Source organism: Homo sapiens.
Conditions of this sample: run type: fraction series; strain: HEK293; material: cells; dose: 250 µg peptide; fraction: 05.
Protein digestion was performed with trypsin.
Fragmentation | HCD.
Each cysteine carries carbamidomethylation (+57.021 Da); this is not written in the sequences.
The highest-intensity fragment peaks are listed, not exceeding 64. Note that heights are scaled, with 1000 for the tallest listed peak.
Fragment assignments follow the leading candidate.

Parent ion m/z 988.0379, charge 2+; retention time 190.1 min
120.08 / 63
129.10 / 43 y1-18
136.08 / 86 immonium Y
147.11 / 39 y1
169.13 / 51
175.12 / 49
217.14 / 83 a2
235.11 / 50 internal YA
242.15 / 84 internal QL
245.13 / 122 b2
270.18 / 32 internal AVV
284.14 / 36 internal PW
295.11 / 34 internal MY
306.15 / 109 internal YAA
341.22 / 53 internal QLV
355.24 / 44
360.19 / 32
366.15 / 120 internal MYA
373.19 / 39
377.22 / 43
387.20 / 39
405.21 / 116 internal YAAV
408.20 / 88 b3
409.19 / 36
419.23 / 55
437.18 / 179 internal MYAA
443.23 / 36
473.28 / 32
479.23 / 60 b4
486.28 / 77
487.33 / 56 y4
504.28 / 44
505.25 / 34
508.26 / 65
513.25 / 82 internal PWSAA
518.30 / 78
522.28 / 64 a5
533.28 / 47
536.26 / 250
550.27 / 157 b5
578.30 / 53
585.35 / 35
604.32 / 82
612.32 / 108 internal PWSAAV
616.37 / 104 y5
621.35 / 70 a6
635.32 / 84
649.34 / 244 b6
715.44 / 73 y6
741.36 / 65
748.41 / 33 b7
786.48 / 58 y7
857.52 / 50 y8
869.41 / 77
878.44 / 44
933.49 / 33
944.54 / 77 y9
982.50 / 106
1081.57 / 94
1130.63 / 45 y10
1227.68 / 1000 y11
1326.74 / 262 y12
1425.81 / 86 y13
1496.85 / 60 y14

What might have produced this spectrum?
IMYAAVVPWSAAVEQLVK
Certainty: secure
Runners-up: -

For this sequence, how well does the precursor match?
Compared with the calculated m/z (988.0397), the error amounts to -1.8 ppm.